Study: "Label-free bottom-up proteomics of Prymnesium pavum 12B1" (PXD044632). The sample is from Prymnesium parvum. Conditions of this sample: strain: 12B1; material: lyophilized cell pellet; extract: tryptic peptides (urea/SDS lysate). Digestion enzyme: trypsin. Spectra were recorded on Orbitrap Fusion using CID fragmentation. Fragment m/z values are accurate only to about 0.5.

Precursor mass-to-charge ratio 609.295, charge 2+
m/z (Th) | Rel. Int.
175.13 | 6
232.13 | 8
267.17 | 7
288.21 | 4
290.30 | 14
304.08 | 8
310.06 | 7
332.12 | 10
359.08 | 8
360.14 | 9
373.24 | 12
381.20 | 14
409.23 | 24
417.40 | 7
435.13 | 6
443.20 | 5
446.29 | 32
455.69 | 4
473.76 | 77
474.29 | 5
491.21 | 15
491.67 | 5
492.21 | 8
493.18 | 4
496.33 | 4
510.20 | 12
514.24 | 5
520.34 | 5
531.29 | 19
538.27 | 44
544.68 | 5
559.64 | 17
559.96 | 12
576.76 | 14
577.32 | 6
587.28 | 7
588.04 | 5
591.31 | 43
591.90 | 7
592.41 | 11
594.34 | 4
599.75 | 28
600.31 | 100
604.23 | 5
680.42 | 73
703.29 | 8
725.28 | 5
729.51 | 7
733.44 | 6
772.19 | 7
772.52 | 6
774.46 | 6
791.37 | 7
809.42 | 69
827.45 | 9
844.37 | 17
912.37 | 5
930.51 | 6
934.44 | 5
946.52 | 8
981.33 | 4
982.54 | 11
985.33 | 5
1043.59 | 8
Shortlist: {"VGDHEAYSALR": "high, 99%"}
Molecular formula: C52H80N16O18
Share of listed intensity explained: 60%
Bond coverage: 8 of 10
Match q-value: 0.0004
Fragment assignments: 175.13 = y1+ +R | 288.21 = y2+ +L | 446.29 = y4+ +SA | 680.42 = y6+ +AY | 809.42 = y7+ +E | 946.52 = y8+ +H | 473.76 = y8++ | 531.29 = y9++ +D | 559.96 = y10++ +G | 409.23 = b4+ | 538.27 = b5+ +E | 930.51 = b9+ | 1043.59 = b10+ +L | 791.37 = y7-H2O+ | 520.34 = b5-H2O+ | 591.31 = b6-H2O+ | 912.37 = b9-H2O+ | 381.20 = a4+ | 600.31 = parent-H2O++